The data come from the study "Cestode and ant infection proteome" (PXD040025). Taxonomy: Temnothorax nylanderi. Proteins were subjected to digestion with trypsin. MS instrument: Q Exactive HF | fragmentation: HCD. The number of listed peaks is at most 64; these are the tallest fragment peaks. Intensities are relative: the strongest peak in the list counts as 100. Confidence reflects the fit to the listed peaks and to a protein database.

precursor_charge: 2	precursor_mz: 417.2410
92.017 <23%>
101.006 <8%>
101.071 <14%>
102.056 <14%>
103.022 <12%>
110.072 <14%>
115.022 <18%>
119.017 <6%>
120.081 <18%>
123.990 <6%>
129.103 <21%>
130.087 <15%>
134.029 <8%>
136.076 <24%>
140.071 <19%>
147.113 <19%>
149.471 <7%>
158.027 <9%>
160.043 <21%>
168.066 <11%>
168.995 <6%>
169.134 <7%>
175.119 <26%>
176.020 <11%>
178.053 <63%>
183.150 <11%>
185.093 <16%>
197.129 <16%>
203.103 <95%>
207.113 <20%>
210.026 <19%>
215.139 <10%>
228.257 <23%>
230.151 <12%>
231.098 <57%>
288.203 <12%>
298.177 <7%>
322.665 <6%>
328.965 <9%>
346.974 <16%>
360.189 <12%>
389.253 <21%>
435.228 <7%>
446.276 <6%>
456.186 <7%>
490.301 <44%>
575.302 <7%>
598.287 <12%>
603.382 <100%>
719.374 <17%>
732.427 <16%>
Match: TELTTLR 99%
PTMs: none
Calculated mass: 832.4654 Da
Bonds covered: 6 of 6
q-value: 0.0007
Stretches of unproven order: none
Peak annotations: 102.06 = immonium E; 175.12 = y1; 203.10 = a2; 231.10 = b2; 288.20 = y2; 389.25 = y3; 490.30 = y4; 603.38 = y5; 732.43 = y6